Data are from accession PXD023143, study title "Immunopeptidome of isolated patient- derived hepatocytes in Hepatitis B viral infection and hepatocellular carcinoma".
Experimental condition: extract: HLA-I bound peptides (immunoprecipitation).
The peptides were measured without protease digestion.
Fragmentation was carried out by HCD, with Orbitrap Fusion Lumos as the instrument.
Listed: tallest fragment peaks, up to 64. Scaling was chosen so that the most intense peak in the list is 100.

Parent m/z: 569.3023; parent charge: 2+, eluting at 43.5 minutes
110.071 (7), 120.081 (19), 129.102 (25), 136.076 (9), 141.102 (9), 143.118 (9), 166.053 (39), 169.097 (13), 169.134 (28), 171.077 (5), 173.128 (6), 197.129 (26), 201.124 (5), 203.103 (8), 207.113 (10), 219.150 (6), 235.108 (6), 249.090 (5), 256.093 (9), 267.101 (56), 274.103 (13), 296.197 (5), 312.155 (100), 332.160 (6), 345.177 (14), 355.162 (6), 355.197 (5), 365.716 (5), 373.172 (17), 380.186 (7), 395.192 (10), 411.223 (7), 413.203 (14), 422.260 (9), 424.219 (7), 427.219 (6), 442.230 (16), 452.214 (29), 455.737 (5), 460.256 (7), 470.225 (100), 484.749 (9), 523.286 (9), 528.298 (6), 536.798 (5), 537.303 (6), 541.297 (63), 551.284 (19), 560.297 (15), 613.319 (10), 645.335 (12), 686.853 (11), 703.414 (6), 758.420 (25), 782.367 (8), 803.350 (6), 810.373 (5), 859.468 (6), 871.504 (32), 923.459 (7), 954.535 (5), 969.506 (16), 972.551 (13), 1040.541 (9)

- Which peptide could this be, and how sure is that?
    PAYKGQILTM[Oxidation], almost certain

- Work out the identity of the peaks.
  136.076: immonium Y | 141.102: a2 | 166.053: y1 | 169.097: b2 | 203.103: y2-CH4SO | 249.090: y2-H2O | 267.101: y2 | 332.160: b3 | 380.186: y3 | 460.256: b4 | 537.303: p-CH4SO++ | 560.297: p-H2O++ | 645.335: b6 | 758.420: b7 | 871.504: b8 | 954.535: b9-H2O | 969.506: y8 | 972.551: b9 | 1040.541: y9

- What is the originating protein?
  Carbamoyl-phosphate synthase [ammonia], mitochondrial (CPS1, P31327), residues 87 to 96.

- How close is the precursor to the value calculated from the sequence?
  The calculated value is m/z 569.3023, and the resulting error is +0.1 ppm.

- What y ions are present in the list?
  y1, y2, y3, y8 and y9.

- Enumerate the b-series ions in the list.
  b2, b3, b4, b6, b7, b8 and b9.